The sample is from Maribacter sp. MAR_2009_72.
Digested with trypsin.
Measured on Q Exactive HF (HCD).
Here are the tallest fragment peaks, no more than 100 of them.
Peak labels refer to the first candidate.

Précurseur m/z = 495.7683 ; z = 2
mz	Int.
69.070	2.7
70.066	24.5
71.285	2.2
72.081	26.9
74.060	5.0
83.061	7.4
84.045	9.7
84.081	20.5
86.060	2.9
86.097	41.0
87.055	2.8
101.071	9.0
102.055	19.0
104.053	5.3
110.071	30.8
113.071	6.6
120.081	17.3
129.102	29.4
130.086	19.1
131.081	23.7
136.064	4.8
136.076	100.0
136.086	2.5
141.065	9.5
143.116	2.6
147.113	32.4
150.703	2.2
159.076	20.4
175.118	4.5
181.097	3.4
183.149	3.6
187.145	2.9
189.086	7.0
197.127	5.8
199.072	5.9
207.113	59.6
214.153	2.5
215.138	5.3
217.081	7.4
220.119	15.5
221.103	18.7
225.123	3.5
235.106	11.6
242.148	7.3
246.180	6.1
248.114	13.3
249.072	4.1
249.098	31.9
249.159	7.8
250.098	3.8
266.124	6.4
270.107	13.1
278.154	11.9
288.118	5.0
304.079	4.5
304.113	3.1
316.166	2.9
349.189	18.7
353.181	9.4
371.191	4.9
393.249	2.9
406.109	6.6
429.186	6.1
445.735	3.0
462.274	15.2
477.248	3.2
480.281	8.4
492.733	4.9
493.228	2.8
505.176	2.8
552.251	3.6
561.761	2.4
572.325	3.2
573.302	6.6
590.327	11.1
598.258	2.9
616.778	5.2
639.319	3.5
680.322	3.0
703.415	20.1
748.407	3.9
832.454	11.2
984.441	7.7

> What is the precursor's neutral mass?
989.522 Da, found by subtracting 1.00728 from the m/z and multiplying the difference by 2.

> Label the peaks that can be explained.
[(84.045, "immonium E-H2O"), (84.081, "immonium K-NH3"), (86.097, "immonium L/I"), (101.071, "immonium Q"), (102.055, "immonium E"), (104.053, "immonium M"), (129.102, "y1-H2O"), (130.086, "y1-NH3"), (131.081, "a2"), (141.065, "b2-H2O"), (147.113, "y1"), (159.076, "b2"), (270.107, "b3-H2O"), (278.154, "y2"), (288.118, "b3"), (316.166, "IAM internal"), (349.189, "y3"), (353.181, "ELQ-H2O internal"), (371.191, "ELQ internal"), (462.274, "y4"), (573.302, "y5-NH3"), (590.327, "y5"), (703.415, "y6"), (832.454, "y7")]

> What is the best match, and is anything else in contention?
{"ASELQIAMK": "99%"}

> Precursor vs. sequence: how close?
Against the calculated m/z of 495.7681, the error is +0.5 ppm.

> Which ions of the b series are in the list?
b2 and b3.